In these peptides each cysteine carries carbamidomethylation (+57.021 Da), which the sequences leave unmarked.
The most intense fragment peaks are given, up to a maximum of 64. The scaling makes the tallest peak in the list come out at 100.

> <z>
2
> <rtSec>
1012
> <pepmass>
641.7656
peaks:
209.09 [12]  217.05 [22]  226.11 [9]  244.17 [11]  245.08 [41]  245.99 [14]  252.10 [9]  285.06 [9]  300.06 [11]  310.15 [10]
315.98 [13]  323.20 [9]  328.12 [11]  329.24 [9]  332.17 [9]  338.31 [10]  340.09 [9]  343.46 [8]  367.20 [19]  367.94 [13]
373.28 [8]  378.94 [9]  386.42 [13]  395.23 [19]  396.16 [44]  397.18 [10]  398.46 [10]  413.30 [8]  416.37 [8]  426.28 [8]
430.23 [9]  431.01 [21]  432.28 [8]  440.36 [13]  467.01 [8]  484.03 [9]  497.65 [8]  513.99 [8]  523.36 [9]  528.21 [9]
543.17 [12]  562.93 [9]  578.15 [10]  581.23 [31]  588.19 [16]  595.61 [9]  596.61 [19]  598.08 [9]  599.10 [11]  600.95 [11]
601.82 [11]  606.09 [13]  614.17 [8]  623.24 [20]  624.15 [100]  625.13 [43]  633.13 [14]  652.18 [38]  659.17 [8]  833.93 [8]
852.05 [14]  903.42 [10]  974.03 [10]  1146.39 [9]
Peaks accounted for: 245.08 b2; 652.18 y6; 581.23 y5; 217.05 a2; 431.01 b4; 315.98 b3; 614.17 b6-NH3
Putative peptide: DEADEAATSAM(+15.99)R (prob. 90%)
Chemical formula: C48H79N15O24S
Mass error: +1.8 ppm
Species: Bacillus subtilis
Observed mass: 1281.517 Da

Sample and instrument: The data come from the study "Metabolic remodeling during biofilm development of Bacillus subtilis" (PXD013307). Material from Bacillus subtilis subsp. subtilis NCIB 3610 = ATCC 6051 = DSM 10 was analysed. The sample: strain: NCIB 3610; material: pellicle biofilm cells; time: 32 h. Proteins were cut into peptides with trypsin. Fragmentation was done with HCD. Low-resolution MS/MS; allow 0.5 m/z on fragment masses.